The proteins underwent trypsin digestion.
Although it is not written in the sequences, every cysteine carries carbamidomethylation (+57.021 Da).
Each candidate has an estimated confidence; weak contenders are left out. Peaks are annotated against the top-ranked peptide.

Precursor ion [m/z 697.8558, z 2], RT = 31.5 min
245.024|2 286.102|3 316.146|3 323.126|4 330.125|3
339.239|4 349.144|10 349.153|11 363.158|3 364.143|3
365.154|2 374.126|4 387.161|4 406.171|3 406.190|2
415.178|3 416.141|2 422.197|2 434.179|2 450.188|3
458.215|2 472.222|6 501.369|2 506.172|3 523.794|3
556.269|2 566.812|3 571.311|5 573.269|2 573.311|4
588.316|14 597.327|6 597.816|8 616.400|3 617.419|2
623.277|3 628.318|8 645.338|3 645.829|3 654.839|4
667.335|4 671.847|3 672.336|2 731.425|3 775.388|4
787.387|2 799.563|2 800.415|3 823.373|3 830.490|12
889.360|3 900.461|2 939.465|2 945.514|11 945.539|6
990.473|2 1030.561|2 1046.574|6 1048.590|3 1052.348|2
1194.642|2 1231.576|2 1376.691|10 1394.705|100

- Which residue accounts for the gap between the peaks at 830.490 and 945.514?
  They sit 115.024 apart, and that matches aspartate (D) (residue mass 115.027).

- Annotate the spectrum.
  316.146 [TDV internal]; 330.125 [DVD internal]; 349.153 [b3]; 450.188 [b4]; 501.369 [y4]; 523.794 [y9²⁺]; 588.316 [y10-H2O²⁺]; 597.327 [y10²⁺]; 616.400 [y5]; 645.338 [y11-H2O²⁺]; 645.829 [y11-NH3²⁺]; 731.425 [y6]; 830.490 [y7]; 945.514 [y8]; 1046.574 [y9]; 1231.576 [b11-NH3]; 1394.705 [p]

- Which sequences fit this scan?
  SNFTDVDDKIIK [0.99]

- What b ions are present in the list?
  b3 and b4.

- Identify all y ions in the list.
  y4, y5, y6, y7, y8, y9 and y10.

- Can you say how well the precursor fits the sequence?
  The calculated m/z is 697.8617, so the error is -8.5 ppm.